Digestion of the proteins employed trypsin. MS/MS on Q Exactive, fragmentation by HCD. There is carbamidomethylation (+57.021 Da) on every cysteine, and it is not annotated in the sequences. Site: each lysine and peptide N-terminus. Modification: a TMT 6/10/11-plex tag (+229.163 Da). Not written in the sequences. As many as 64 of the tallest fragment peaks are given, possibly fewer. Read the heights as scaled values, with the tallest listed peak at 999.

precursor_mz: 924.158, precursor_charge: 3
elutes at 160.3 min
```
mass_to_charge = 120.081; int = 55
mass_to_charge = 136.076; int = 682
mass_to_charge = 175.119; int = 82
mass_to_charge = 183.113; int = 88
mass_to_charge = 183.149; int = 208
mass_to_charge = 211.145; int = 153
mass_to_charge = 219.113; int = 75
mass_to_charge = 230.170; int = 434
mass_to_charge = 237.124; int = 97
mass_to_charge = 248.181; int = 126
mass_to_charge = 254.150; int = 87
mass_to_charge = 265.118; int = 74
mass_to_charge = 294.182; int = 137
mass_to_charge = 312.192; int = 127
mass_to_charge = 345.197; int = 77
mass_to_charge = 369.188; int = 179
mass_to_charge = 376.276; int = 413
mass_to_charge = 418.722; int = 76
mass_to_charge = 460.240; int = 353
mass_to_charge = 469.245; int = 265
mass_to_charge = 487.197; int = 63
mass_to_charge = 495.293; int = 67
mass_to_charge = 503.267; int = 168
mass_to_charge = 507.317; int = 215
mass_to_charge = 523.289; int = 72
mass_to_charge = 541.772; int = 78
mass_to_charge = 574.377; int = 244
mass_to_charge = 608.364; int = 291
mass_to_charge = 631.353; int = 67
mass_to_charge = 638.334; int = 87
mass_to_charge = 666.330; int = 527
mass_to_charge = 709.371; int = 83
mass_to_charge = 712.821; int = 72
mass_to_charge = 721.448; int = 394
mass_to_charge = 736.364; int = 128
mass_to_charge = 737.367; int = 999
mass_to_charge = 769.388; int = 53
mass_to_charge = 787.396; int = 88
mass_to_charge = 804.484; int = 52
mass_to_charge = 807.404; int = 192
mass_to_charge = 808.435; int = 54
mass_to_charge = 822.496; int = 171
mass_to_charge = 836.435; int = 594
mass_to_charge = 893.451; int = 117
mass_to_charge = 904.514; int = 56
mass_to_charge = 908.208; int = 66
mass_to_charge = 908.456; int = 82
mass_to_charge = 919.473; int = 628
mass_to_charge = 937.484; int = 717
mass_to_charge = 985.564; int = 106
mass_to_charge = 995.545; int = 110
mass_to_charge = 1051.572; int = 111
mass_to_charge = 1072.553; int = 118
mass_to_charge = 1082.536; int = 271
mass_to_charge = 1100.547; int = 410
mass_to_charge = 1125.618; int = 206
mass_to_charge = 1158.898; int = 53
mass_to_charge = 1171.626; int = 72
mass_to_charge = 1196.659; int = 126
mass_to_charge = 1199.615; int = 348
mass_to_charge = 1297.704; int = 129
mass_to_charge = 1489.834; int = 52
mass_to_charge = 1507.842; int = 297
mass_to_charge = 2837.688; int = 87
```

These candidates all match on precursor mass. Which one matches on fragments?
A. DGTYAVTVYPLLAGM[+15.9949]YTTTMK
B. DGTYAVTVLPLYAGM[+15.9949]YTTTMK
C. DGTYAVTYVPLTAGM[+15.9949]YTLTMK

Candidate C. Per candidate, the matched b and y ions number 10 for A, 9 for B and 14 for C.

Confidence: 0.90
Identified fragments:
- 376.276: y1
- 507.317: y2
- 608.364: y3
- 721.448: y4
- 822.496: y5
- 985.564: y6
- 345.197: b1
- 503.267: b3
- 666.330: b4
- 737.367: b5
- 836.435: b6
- 937.484: b7
- 1100.547: b8
- 1199.615: b9
- 804.484: y5-18
- 1125.618: y8-64
- 1196.659: y9-64
- 1297.704: y10-64
- 1507.842: y12-64
- 919.473: b7-18
- 1082.536: b8-18
- 638.334: a4
- 709.371: a5
- 808.435: a6
- 1072.553: a8
- 1171.626: a9
- 183.149: internal-PL-28
- 211.145: internal-PL
- 237.124: internal-TY-28
- 265.118: internal-TY
- 294.182: internal-PLT-18
- 312.192: internal-PLT
- 136.076: immonium Y
- 230.170: cleaved tag